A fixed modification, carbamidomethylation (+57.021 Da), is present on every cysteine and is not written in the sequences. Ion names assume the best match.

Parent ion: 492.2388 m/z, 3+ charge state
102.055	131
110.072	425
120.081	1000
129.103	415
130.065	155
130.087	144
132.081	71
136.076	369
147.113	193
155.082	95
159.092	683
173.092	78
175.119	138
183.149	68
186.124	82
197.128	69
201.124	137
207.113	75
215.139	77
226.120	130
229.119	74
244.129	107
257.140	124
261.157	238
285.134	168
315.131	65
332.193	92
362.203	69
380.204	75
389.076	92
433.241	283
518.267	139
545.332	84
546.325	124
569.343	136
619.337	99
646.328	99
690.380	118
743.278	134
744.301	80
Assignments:
imm H: 110.072
imm F: 120.081
y1-18: 129.103
y1-17: 130.087
y1: 147.113
int(TA-18): 155.082
imm W: 159.092
int(TA): 173.092
int(IT-18): 197.128
int(LD-28): 201.124
int(IT): 215.139
int(LD): 229.119
y2-17: 244.129
a2: 257.140
y2: 261.157
b2: 285.134
y3: 332.193
y4: 433.241
y5: 546.325
Assignment: HFLDDDWITANK (confidence 99%)
Calculated monoisotopic mass: 1473.6888 Da
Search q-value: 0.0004
Order not fixed by the main ion series: H1-F2, L3-W7

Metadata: Digestion enzyme: trypsin. Fragmentation was carried out by HCD.